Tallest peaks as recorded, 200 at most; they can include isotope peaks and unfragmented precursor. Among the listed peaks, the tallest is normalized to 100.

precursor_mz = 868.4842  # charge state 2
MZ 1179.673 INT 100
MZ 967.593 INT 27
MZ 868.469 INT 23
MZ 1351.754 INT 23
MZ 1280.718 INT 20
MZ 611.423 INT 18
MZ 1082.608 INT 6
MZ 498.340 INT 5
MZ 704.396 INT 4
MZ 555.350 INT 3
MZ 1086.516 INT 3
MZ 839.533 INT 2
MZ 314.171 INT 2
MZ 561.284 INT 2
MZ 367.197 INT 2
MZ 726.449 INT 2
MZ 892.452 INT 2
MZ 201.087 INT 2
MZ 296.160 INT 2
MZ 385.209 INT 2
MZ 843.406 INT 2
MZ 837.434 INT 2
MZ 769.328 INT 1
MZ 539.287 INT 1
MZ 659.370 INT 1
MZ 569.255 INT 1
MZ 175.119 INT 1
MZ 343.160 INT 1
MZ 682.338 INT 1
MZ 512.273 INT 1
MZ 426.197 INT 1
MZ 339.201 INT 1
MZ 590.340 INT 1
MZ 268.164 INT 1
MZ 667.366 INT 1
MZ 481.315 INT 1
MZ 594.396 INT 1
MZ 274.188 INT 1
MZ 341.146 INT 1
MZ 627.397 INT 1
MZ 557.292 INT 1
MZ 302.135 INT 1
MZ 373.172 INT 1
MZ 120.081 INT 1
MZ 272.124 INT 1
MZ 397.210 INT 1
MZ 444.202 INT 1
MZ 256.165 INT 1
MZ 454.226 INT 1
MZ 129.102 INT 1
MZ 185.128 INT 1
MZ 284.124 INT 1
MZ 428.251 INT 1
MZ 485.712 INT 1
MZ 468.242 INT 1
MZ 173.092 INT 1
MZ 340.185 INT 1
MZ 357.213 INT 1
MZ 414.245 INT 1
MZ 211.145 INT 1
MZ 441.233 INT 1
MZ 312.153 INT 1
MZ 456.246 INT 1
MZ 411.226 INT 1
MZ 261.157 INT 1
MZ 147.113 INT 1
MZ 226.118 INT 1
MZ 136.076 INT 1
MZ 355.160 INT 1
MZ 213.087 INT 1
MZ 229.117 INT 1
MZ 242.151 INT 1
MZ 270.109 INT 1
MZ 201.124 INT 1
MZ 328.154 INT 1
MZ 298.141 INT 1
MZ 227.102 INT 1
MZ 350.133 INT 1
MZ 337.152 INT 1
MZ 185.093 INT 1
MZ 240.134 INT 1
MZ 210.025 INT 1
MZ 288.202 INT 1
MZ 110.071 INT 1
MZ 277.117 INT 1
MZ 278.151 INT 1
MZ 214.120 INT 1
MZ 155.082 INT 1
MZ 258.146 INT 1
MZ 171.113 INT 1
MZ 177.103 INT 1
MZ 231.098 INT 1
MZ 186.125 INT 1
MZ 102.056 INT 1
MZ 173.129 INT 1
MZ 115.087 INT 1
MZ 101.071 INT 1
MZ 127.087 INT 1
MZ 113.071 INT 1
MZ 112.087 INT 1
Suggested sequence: EALAATPDGALDLPLIR [99%]
Mods: none; Elemental formula: C77H130N20O25; Precursor mass error: +1.3 ppm; Explained intensity: 75%; Source protein: UTP--glucose-1-phosphate uridylyltransferase (PPAR00522_LOCUS8569, A0A7S0UYF8); Location: 303-319; Observed mass: 1734.954 Da; Residues whose order the peaks leave open: E1-A2, P7-D8, G9-A10, P14-L15
Peak labels: {"175.119": "y1+", "288.202": "y2+", "498.340": "y4+", "611.423": "y5+", "726.449": "y6+", "839.533": "y7+", "967.593": "y9+", "1179.673": "y11+", "590.340": "y11++", "1280.718": "y12+", "1351.754": "y13+", "201.087": "b2+", "314.171": "b3+", "385.209": "b4+", "456.246": "b5+", "557.292": "b6+", "481.315": "y4-NH3+", "594.396": "y5-NH3+", "296.160": "b3-H2O+", "367.197": "b4-H2O+", "539.287": "b6-H2O+", "102.056": "a1+", "173.092": "a2+", "357.213": "a4+", "428.251": "a5+", "185.093": "internal-PD-CO", "185.128": "internal-AL", "201.124": "internal-LD-CO", "211.145": "internal-LP", "213.087": "internal-PD", "229.117": "internal-LD", "242.151": "internal-GAL", "256.165": "internal-ALA", "270.109": "internal-PDG", "341.146": "internal-PDGA", "454.226": "internal-PDGAL", "569.255": "internal-PDGALD", "112.087": "immonium R-NH3"}

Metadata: Derived from Polytomella sp. SAG 198.80. Peptides were produced with trypsin as the protease. The spectra were recorded on Q Exactive HF.